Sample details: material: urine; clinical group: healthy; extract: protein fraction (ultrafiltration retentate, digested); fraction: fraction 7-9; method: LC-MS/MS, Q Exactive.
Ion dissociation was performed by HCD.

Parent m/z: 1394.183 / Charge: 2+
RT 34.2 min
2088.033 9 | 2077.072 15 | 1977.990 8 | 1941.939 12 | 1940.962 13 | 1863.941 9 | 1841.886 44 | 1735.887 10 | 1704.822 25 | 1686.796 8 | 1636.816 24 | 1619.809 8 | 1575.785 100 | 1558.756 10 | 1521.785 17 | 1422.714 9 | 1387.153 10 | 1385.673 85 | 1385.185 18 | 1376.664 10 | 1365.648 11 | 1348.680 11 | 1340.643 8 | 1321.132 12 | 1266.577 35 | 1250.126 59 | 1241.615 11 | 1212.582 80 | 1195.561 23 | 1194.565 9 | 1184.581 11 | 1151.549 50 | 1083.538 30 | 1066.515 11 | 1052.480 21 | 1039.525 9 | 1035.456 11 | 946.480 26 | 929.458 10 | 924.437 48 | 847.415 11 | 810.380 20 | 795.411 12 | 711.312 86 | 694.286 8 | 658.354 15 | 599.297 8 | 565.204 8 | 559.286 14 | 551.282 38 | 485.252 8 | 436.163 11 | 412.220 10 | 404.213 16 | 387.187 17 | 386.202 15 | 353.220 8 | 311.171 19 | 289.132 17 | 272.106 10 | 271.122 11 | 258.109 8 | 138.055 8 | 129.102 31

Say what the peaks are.
y3: 404.213
y4: 551.282
y5: 711.312
y6: 810.380
y8: 1052.480
y9: 1151.549
y10: 1266.577
y11: 1365.648
y13: 1575.785
y14: 1704.822
y15: 1841.886
y16: 1940.962
y17: 2088.033
y21^2: 1250.126
b2: 289.132
b4: 485.252
b5: 599.297
b7: 847.415
b8: 946.480
b9: 1083.538
b10: 1212.582
b12: 1422.714
b13: 1521.785
b14: 1636.816
b15: 1735.887
b16: 1863.941
b17: 1977.990
b18: 2077.072
b22^2: 1321.132
y1-18: 129.102
y3-18: 386.202
y3-17: 387.187
y5-17: 694.286
y8-17: 1035.456
y13-17: 1558.756
y14-18: 1686.796
y21-17^2: 1241.615
b2-18: 271.122
b2-17: 272.106
b8-17: 929.458
b9-17: 1066.515
b10-18: 1194.565
b10-17: 1195.561
a10: 1184.581
p-18^2: 1385.185
p-17^2: 1385.673
int. QE: 258.109
int. PVN: 311.171
int. PVNT: 412.220
int. C(+57.02)FQ: 436.163
int. PVNTF: 559.286
int. C(+57.02)FQE: 565.204
int. PVNTFV: 658.354

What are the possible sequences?
1. C(+57.02)KPVNTFVHEPLVDVQNVC(+57.02)FQEK (0.98)